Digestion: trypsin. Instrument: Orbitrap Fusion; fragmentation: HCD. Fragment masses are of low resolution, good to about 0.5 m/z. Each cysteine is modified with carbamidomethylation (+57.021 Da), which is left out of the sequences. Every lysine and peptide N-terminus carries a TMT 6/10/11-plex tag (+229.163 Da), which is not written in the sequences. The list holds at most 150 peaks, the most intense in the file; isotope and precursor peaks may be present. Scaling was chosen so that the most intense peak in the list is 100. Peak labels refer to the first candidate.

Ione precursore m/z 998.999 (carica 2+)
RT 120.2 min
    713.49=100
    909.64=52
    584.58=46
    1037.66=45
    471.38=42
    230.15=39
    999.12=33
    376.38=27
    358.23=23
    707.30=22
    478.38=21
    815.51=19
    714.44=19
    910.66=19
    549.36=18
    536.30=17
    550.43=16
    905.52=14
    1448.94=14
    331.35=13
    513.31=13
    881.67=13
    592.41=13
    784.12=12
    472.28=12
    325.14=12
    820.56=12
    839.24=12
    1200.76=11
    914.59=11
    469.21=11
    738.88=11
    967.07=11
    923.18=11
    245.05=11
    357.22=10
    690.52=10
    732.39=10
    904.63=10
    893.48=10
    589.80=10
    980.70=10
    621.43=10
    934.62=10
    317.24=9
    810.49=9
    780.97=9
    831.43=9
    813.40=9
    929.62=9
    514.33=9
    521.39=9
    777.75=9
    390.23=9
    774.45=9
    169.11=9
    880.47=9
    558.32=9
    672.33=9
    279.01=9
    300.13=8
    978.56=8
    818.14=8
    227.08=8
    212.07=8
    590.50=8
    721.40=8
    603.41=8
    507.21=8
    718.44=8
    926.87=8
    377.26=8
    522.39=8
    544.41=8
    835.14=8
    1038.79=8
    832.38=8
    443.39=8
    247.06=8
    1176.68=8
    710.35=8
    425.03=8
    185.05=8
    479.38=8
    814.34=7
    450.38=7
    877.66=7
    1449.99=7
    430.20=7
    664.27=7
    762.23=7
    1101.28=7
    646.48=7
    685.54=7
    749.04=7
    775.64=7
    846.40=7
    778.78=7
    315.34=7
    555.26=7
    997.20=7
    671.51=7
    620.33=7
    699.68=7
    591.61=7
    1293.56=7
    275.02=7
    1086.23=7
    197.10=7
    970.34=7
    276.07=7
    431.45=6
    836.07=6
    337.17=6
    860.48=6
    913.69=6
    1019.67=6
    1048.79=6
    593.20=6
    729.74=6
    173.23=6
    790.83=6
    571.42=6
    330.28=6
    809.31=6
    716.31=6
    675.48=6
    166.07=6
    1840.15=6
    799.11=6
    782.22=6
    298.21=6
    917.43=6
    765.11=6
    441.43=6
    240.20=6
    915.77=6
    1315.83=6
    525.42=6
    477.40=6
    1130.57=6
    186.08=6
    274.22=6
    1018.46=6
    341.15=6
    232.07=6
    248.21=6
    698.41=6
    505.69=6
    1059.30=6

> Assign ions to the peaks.
166.07	y1 +F
358.23	b1 +Q
471.38	b2 +L
584.58	b3 +I
713.49	b4 +E
810.49	b5 +P
909.64	b6 +V
1037.66	b7 +Q
1200.76	b8 +Y
1315.83	b9 +D
536.30	y5-NH3
664.27	y6-H2O
1019.67	b7-H2O
330.28	a1
443.39	a2
685.54	a4
881.67	a6
472.28	b2 M+1
714.44	b4 M+1
910.66	b6 M+1
1038.79	b7 M+1

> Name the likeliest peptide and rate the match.
QLIEPVQYDEQGMAF
Conf.: 0.99

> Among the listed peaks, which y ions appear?
y1.

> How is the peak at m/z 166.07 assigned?
That peak, m/z 166.07, is y1: the last residue (F), charge 1+.

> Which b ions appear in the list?
b1, b2, b3, b4, b5, b6, b7, b8 and b9.